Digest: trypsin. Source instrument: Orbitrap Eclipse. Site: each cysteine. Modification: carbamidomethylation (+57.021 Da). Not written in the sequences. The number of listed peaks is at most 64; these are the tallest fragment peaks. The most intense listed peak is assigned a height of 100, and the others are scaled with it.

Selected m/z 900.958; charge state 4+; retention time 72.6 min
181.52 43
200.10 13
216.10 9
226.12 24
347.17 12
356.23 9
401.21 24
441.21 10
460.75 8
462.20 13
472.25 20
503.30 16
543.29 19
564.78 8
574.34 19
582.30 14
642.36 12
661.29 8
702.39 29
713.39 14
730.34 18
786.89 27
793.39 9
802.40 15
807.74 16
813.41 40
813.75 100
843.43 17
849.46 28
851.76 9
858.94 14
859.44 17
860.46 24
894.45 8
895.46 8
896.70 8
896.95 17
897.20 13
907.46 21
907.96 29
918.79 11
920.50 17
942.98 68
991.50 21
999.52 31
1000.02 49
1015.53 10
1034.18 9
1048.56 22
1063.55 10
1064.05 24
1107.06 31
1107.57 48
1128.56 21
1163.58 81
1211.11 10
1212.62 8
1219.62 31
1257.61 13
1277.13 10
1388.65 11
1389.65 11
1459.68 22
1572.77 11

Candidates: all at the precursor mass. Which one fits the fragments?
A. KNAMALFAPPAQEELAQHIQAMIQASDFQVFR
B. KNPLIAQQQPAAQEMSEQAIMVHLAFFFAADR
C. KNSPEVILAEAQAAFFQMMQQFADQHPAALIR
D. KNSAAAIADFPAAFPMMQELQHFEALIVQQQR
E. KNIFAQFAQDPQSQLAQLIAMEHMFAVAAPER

The answer is E.

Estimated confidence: 99%
Explained peaks:
  813.75 y(22)^3 13C
  1163.58 b(10)
  942.98 y(17)^2
  1000.02 y(18)^2 13C
  1107.57 y(20)^2 13C
  813.41 y(22)^3
  1107.06 y(20)^2
  999.52 y(18)^2
  1219.62 y(22)^2
  702.39 b(6)
  907.96 y(16)^2 13C
  849.46 b(7)
  786.89 y(14)^2
  401.21 y(3)
  860.46 y(8)
  226.12 b(2)-NH3
  1064.05 y(19)^2 13C
  1459.68 y(13)
  1048.56 b(9)
  991.50 y(9)
  1128.56 y(10)
  907.46 y(16)^2
  472.25 y(4)
  574.34 b(5)
  543.29 y(5)
  730.34 y(13)^2
  920.50 b(8)
  859.44 b(15)^2 13C
  843.43 y(15)^2
  896.95 precursor-NH3^4 13C
  503.30 b(4)
  802.40 b(14)^2
  582.30 b(10)^2
  713.39 y(7)
  858.94 b(15)^2
  462.20 int FAQD
  200.10 int AQ
  1257.61 y(11)
  897.20 precursor-NH3^4 13C2
  347.17 int FAQ
  642.36 y(6)
  1572.77 y(14)
  1389.65 y(12) 13C
  1388.65 y(12)
  1063.55 y(19)^2
  441.21 int PQSQ
  1277.13 y(23)^2
  1211.11 y(22)-NH3^2
  216.10 int QS
  851.76 y(23)^3
  356.23 b(3)
  793.39 b(14)-H2O^2
  564.78 y(10)^2
  896.70 precursor-NH3^4
  460.75 b(8)^2
  894.45 b(16)^2